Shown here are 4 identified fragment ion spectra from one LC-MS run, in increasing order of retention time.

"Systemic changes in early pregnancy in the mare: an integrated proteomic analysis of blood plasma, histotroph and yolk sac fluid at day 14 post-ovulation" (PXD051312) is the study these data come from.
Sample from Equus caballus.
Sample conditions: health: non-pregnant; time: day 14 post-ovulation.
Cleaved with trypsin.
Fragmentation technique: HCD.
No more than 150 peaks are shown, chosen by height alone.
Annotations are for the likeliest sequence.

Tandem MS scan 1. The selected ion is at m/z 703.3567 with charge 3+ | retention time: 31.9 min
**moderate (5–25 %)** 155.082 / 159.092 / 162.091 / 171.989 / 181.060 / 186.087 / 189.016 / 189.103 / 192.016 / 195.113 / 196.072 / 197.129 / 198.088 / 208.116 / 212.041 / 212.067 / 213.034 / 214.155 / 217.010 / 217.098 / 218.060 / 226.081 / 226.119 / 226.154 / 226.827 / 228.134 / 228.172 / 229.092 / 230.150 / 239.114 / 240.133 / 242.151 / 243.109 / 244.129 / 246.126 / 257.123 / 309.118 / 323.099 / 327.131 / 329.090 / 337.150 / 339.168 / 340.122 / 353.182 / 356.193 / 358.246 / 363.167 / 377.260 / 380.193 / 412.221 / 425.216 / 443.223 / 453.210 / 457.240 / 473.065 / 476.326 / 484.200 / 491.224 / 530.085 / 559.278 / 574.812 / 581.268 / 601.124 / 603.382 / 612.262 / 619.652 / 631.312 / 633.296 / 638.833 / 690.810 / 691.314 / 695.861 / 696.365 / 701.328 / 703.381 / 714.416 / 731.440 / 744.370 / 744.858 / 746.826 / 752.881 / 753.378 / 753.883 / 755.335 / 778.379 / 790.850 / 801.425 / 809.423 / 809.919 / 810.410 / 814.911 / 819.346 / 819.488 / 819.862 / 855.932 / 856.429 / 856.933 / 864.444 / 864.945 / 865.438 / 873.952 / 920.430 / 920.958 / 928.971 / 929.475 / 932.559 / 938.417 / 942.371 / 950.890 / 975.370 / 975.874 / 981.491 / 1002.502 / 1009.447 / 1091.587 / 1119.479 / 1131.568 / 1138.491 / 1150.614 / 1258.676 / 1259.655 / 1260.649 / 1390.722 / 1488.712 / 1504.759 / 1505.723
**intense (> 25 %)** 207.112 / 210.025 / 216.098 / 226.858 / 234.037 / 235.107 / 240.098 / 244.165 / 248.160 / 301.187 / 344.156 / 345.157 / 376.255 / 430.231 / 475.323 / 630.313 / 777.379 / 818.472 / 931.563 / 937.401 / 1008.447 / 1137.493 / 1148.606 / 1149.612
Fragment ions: 248.160 [y2 +TK]; 376.255 [y3 +K]; 475.323 [y4 +V]; 603.382 [y5 +Q]; 731.440 [y6 +Q]; 818.472 [y7 +S]; 931.563 [y8 +L]; 1091.587 [y9 +C[+57.0215]]; 1148.606 [y10 +G]; 574.812 [y10^2]; 638.833 [y11^2 +Q]; 1390.722 [y12 +N]; 695.861 [y12^2]; 1504.759 [y13 +N]; 752.881 [y13^2]; 809.423 [y14^2 +L]; 235.107 [b2 +FS]; 363.167 [b3 +Q]; 491.224 [b4 +Q]; 981.491 [b17^2]; 230.150 [y2-18]; 358.246 [y3-18]; 714.416 [y6-17]; 1131.568 [y10-17]; 1259.655 [y11-17]; 744.370 [y13-17^2]; 864.444 [y15-18^2]; 864.945 [y15-17^2]; 928.971 [y16-17^2]; 217.098 [b2-18]; 701.328 [b6-17]; 207.112 [a2]; 344.156 [int. SQQ]; 356.193 [int. QLN]; 443.223 [int. SQQV]; 457.240 [int. SQQL]; 208.116 [a2 13C]; 377.260 [y3 13C]; 476.326 [y4 13C]; 696.365 [y12^2 13C]; 753.378 [y13^2 13C]; 753.883 [y13^2 13C2]; 809.919 [y14^2 13C]; 929.475 [y16-17^2 13C]; 932.559 [y8 13C]; 1149.612 [y10 13C]; 1150.614 [y10 13C2]; 1260.649 [y11-17 13C]
Call: FSQQLNNQGC[+57.0215]LSQQVKTK, probability 0.99
Precursor error: +0.1 ppm | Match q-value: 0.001 | From protein: Alpha-2-macroglobulin (A2M, F6RI47) | Species: Equus caballus | Residues whose order the peaks leave open: F1-S2

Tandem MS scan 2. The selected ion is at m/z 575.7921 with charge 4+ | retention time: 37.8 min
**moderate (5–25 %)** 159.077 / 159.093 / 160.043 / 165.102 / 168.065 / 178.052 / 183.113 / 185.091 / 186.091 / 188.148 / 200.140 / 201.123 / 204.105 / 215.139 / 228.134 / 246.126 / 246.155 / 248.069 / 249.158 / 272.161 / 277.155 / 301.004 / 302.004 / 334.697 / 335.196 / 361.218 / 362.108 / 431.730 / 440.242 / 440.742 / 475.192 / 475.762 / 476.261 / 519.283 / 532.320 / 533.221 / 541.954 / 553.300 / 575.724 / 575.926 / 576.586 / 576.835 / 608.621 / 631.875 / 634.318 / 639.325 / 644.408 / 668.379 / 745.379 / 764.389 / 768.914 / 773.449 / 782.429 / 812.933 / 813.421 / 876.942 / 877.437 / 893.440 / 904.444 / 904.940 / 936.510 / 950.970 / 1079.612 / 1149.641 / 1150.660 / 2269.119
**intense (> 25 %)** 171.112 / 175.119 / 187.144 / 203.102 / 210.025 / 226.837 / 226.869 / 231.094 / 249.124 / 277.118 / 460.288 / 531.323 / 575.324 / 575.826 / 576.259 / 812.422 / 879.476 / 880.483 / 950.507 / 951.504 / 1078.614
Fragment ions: 175.119 [y1 +R]; 361.218 [y3 +VS]; 460.288 [y4 +V]; 531.323 [y5 +A]; 668.379 [y6 +H]; 334.697 [y6^2]; 782.429 [y7 +N]; 879.476 [y8 +P]; 440.242 [y8^2]; 950.507 [y9 +A]; 475.762 [y9^2]; 1078.614 [y10 +K]; 1149.641 [y11 +A]; 631.875 [y12^2 +L]; 768.914 [y14^2 +C[+57.0215]N]; 812.422 [y15^2 +S]; 541.954 [y15^3]; 876.942 [y16^2 +E]; 171.112 [b2 +AV]; 272.161 [b3 +T]; 431.730 [y8-17^2]; 476.261 [y9^2 13C]; 877.437 [y16^2 13C]; 880.483 [y8 13C]; 951.504 [y9 13C]; 1079.612 [y10 13C]
Call: AVTEFESC[+57.0215]NLAKAPNHAVVSR, probability 0.99
Precursor error: +0.6 ppm | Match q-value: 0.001 | From protein: Transferrin (O97966) | Species: Equus caballus | Residues whose order the peaks leave open: A1-V2, E4-F5, C8-N9, V19-S20

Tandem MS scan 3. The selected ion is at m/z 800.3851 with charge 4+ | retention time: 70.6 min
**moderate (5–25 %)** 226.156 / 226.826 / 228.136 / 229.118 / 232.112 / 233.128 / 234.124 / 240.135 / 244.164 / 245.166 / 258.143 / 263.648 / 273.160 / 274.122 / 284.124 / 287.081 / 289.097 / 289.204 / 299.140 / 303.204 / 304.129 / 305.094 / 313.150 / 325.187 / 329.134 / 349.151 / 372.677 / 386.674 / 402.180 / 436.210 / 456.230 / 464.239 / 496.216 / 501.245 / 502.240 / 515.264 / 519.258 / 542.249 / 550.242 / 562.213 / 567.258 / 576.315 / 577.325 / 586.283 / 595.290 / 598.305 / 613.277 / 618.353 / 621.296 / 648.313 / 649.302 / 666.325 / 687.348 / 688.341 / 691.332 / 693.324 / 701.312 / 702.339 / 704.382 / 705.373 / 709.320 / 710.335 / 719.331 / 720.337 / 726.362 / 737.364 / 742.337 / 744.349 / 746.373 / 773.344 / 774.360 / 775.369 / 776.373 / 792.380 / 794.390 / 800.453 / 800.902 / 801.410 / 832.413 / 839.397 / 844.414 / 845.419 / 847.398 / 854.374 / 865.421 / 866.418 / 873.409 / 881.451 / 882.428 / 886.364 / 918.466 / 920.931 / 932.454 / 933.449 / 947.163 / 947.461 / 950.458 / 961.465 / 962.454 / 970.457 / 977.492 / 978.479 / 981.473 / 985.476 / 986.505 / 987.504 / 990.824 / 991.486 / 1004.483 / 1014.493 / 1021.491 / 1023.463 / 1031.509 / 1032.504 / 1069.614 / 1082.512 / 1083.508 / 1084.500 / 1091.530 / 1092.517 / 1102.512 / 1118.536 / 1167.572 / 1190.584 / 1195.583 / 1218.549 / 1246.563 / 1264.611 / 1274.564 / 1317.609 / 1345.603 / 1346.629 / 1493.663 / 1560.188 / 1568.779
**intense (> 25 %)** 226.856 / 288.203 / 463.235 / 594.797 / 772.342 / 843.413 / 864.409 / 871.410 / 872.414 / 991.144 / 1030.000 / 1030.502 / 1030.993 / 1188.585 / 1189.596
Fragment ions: 303.204 [y3 +VGK]; 463.235 [y4 +C[+57.0215]]; 576.315 [y5 +L]; 704.382 [y6 +Q]; 864.409 [y7 +C[+57.0215]]; 977.492 [y8 +L]; 1091.530 [y9 +N]; 1188.585 [y10 +P]; 594.797 [y10^2]; 981.473 [y17^2]; 1030.000 [y18^2 +P]; 258.143 [b3 +AVS]; 519.258 [b5 +NF]; 666.325 [b6 +F]; 737.364 [b7 +A]; 794.390 [b8 +G]; 687.348 [y6-17]; 586.283 [y10-17^2]; 1021.491 [y18-17^2]; 240.135 [b3-18]; 501.245 [b5-18]; 648.313 [b6-18]; 649.302 [b6-17]; 776.373 [b8-18]; 1102.512 [b21-18^2]; 287.081 [int. GSC[+57.0215]-18]; 305.094 [int. GSC[+57.0215]]; 325.187 [int. PNL]; 349.151 [int. SNF]; 402.180 [int. LC[+57.0215]Q]; 515.264 [int. LC[+57.0215]QL]; 562.213 [int. C[+57.0215]QLC[+57.0215]]; 613.277 [int. PNLC[+57.0215]Q]; 726.362 [int. PNLC[+57.0215]QL]; 464.239 [y4 13C]; 1030.502 [y18^2 13C]; 1189.596 [y10 13C]
Call: AVSNFFAGSC[+57.0215]VPC[+57.0215]ADRTAVPNLC[+57.0215]QLC[+57.0215]VGK, probability 0.90
Precursor error: +7.3 ppm | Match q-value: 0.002 | From protein: Serotransferrin (TF, P27425) | Species: Equus caballus | Residues whose order the peaks leave open: A1-S3, N4-F5, S9-V11, C13-V19, V27-K29

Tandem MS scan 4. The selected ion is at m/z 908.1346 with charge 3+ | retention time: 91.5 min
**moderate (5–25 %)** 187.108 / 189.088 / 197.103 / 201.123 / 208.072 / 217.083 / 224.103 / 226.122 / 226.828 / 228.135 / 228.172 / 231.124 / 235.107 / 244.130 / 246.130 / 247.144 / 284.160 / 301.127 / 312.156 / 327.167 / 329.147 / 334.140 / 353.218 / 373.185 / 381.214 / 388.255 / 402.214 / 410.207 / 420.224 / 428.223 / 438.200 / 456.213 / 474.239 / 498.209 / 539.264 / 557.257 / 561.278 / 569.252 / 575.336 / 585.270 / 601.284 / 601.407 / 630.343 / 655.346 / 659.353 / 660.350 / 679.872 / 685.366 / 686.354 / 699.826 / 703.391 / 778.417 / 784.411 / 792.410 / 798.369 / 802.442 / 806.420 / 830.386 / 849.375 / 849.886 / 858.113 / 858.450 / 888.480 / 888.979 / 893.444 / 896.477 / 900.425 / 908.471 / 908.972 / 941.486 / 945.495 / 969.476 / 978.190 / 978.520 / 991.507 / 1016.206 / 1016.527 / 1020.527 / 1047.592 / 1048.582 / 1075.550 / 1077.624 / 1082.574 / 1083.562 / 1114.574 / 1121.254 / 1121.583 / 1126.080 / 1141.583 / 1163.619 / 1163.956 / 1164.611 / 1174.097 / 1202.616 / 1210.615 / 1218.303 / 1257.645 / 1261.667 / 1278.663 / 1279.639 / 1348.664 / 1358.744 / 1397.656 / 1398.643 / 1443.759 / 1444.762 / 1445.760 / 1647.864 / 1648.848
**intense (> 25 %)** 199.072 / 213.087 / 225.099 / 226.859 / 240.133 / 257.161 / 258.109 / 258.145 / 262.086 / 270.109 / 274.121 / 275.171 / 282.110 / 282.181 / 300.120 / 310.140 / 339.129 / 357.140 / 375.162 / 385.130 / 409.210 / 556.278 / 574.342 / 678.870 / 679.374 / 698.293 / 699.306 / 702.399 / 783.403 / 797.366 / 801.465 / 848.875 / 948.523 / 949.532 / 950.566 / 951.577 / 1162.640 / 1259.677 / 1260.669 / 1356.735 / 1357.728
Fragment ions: 275.171 [y2 +QK]; 388.255 [y3 +L]; 574.342 [y4 +W]; 702.399 [y5 +Q]; 801.465 [y6 +V]; 948.523 [y7 +F]; 1047.592 [y8 +V]; 1162.640 [y9 +D]; 1259.677 [y10 +P]; 630.343 [y10^2]; 1356.735 [y11 +P]; 678.870 [y11^2]; 1443.759 [y12 +S]; 1647.864 [y14 +GF]; 888.480 [y15^2 +K]; 217.083 [b2 +ES]; 1075.550 [b10]; 1279.639 [b12 +GF]; 257.161 [y2-18]; 258.145 [y2-17]; 685.366 [y5-17]; 199.072 [b2-18]; 270.109 [b3-18]; 357.140 [b4-18]; 456.213 [b5-18]; 557.257 [b6-18]; 830.386 [b8-18]; 1114.574 [b11-18]; 1348.664 [b13-18]; 189.088 [a2]; 310.140 [int. PPD]; 312.156 [int. PDV]; 409.210 [int. PPDV]; 420.224 [int. KGFS]; 474.239 [int. VTC[+57.0215]L]; 556.278 [int. PPDVF]; 655.346 [int. PPDVFV]; 686.354 [int. PDVFVQ]; 679.374 [y11^2 13C]; 679.872 [y11^2 13C2]; 888.979 [y15^2 13C]; 949.532 [y7 13C]; 1357.728 [y11 13C]; 1444.762 [y12 13C]; 1445.760 [y12 13C2]
Call: ESASVTC[+57.0215]LVKGFSPPDVFVQWLQK, probability 0.99
Precursor error: -0.6 ppm | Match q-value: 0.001 | From protein: Ig mu chain C region (IGHM, A0A3Q2H908) | Species: Equus caballus | Residues whose order the peaks leave open: E1-S2, A3-V9, G11-F12, Q23-K24